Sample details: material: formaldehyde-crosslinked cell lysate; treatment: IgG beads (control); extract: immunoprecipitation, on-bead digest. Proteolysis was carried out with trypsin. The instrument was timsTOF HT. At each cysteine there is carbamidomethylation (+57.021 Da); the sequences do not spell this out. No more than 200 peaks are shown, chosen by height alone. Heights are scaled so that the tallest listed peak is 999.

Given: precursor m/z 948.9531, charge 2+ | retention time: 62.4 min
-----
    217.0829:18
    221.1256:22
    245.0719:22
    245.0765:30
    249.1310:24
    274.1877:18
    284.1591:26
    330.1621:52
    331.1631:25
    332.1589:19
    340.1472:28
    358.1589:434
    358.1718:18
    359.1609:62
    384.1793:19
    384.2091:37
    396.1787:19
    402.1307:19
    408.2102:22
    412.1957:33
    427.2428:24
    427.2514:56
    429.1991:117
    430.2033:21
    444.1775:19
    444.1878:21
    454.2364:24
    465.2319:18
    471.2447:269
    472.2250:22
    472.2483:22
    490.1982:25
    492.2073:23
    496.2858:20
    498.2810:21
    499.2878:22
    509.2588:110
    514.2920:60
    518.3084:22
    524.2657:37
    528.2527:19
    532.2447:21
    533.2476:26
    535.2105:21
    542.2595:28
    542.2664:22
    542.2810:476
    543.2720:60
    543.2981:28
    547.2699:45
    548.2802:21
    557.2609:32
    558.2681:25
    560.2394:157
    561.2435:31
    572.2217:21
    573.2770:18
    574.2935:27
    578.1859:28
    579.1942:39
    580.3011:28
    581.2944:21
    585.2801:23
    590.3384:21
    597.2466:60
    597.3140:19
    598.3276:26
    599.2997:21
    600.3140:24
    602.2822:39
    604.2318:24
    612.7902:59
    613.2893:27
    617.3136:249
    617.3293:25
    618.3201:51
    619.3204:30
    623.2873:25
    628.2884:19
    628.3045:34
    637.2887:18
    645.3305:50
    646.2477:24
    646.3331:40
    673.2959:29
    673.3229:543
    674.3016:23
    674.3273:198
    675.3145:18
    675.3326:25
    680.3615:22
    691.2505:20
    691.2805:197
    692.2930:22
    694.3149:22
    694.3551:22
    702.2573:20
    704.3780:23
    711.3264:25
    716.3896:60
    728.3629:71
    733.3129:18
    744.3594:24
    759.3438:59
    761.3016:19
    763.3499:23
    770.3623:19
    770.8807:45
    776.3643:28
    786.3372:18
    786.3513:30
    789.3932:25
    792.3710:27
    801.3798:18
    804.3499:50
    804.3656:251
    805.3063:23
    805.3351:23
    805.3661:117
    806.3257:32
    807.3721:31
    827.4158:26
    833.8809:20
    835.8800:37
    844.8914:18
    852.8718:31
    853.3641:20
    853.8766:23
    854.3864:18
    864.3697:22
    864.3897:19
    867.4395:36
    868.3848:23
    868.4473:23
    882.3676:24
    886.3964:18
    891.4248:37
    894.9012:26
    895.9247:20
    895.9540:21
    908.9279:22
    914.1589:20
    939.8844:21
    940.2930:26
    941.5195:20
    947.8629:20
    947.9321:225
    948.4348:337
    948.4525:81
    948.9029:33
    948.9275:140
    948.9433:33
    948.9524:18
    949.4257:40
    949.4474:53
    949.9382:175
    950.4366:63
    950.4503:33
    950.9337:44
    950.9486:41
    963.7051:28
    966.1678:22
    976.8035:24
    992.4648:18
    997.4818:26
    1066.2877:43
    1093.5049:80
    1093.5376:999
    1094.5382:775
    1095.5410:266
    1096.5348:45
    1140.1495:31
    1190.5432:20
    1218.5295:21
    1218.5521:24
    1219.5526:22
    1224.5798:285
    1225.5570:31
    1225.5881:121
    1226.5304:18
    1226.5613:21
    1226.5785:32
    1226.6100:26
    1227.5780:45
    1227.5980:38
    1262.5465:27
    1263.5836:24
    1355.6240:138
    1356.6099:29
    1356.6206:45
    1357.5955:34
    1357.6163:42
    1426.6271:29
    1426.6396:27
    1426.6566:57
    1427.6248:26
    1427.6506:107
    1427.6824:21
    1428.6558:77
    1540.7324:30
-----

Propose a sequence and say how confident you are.
DELIAMMPEYDAMIVR (prob. 0.99)

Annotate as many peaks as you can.
217.0829 (a2); 245.0765 (b2); 274.1877 (y2); 330.1621 (a3); 331.1631 (a3 13C); 340.1472 (b3-H2O); 358.1589 (b3); 359.1609 (b3 13C); 471.2447 (b4); 472.2483 (b4 13C); 518.3084 (y4); 524.2657 (b5-H2O); 542.2810 (b5); 547.2699 (y9++); 612.7902 (y10++); 613.2893 (y10++ 13C); 645.3305 (a6); 646.3331 (a6 13C); 673.3229 (b6); 674.3273 (b6 13C); 675.3326 (b6 13C2); 704.3780 (y6); 770.3623 (y13++); 776.3643 (a7); 786.3513 (b7-H2O); 804.3656 (b7); 805.3661 (b7 13C); 867.4395 (y7); 868.4473 (y7 13C); 891.4248 (y15++); 948.9524 (p++); 1093.5376 (y9); 1094.5382 (y9 13C); 1095.5410 (y9 13C2); 1096.5348 (y9 13C3); 1224.5798 (y10); 1225.5881 (y10 13C); 1355.6240 (y11); 1356.6206 (y11 13C); 1357.6163 (y11 13C2); 1426.6566 (y12)

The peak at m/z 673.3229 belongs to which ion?
Assignment for m/z 673.3229: b6, i.e. the first 6 residues (DELIAM), charge 1+.

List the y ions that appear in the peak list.
y2, y4, y6, y7, y9, y10, y11, y12, y13 and y15.

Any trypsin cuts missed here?
There are none.

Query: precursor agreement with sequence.
m/z calculated: 948.9488. Resulting error: +4.5 ppm.